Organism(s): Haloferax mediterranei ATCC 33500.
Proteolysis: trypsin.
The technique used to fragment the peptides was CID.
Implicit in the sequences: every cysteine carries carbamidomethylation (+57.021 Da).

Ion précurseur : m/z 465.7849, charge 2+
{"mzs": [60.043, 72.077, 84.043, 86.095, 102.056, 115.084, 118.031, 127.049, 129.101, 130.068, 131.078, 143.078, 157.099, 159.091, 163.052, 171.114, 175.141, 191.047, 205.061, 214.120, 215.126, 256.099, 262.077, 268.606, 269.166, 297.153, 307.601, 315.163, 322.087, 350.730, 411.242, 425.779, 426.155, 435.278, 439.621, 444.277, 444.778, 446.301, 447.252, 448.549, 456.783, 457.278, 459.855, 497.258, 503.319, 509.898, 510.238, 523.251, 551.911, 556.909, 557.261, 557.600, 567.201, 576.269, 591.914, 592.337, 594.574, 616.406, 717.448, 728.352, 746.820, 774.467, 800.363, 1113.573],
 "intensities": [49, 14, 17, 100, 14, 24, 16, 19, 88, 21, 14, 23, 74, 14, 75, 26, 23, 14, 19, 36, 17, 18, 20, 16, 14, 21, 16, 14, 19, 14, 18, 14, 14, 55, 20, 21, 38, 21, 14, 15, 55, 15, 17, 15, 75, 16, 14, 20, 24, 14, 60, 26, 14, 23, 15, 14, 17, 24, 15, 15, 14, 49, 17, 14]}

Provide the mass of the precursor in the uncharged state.
929.555 Da, which is the difference m/z − 1.00728 multiplied by 2.

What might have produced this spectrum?
1. (carb)-LGTIGVTVK (fairly high, 85%)

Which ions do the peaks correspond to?
m/z 446.301: y4
m/z 503.319: y5
m/z 616.406: y6
m/z 717.448: y7
m/z 774.467: y8
m/z 157.099: b1
m/z 214.120: b2
m/z 315.163: b3
m/z 297.153: b3-H2O
m/z 129.101: a1
m/z 456.783: prec-H2O++
m/z 457.278: prec-NH3++
m/z 86.095: imm. L/I